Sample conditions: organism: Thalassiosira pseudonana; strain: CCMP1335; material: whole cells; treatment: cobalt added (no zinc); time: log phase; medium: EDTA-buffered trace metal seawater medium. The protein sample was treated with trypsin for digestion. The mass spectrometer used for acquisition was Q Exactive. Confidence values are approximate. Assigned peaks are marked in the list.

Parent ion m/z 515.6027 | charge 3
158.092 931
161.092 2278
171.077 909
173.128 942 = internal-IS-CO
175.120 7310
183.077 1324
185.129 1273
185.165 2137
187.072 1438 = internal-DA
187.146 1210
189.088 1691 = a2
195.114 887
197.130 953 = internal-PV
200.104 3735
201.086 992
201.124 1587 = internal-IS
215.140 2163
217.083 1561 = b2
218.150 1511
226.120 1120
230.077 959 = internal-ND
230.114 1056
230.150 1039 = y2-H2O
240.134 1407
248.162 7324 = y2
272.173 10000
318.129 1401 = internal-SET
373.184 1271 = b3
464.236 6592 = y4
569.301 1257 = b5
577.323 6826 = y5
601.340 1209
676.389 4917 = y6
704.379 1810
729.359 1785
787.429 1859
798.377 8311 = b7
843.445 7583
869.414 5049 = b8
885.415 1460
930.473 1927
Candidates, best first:
#1 TDRPVNDAVISETK | 0.99
Modifications: none | Calculated mass: 1543.7842 Da | Error: +1.3 ppm | Backbone bonds with an ion: 8 of 13 | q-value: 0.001 | Measured neutral mass: 1543.786 Da | Order not shown by the fragments: T1-D2, P4-V5, N6-D7, S11-E12, T13-K14